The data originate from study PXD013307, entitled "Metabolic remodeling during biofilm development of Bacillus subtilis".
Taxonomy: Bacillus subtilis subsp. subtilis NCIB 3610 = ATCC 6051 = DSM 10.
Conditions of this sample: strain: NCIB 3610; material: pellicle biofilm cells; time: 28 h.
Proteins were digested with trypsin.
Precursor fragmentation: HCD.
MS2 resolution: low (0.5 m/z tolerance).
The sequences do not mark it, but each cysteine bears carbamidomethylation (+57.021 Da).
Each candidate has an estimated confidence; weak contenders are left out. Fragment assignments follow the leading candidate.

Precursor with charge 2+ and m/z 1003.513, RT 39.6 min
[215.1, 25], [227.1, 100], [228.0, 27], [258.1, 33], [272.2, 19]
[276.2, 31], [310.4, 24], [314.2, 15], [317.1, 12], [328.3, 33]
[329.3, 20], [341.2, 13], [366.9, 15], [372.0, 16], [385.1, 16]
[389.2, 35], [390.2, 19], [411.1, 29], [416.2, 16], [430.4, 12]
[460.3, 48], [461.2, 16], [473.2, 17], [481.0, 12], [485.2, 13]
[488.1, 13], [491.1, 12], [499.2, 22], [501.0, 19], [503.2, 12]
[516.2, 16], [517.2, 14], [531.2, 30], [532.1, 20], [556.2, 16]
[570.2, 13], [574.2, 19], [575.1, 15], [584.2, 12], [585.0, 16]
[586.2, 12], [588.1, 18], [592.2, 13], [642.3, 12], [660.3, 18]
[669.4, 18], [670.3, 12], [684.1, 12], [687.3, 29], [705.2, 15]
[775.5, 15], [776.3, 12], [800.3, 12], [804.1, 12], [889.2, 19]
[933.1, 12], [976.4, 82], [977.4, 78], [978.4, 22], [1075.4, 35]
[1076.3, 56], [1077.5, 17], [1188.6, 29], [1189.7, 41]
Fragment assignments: b(2) = 227.1, y(2)-H2O = 258.1, y(2) = 276.2, b(3) = 328.3, y(3) = 389.2, y(4) = 460.3, y(4) iso1 = 461.2, b(5) = 516.2, y(5) = 531.2, y(6)-H2O = 642.3, y(6) or y(12)++ = 660.3, b(8)-H2O = 669.4, b(8) = 687.3, b(9)-H2O = 800.3, y(9) = 976.4, y(10) = 1075.4, y(11) = 1188.6
Assignment: IITTSGGGMLVSNDEAAIEK (prob. 99%)
Modified residues: none; Elemental formula: C84H144N22O32S; Monoisotopic mass: 2005.0038 Da; Bonds covered: 11 of 19; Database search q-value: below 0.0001; Protein match: Putative pyridoxal phosphate-dependent aminotransferase EpsN (epsN, Q795J3); Position in protein: 191-210; Taxon: Bacillus subtilis; Measured neutral mass: 2005.011 Da; Stretches of unproven order: T4-S5, S12-E15, E19-K20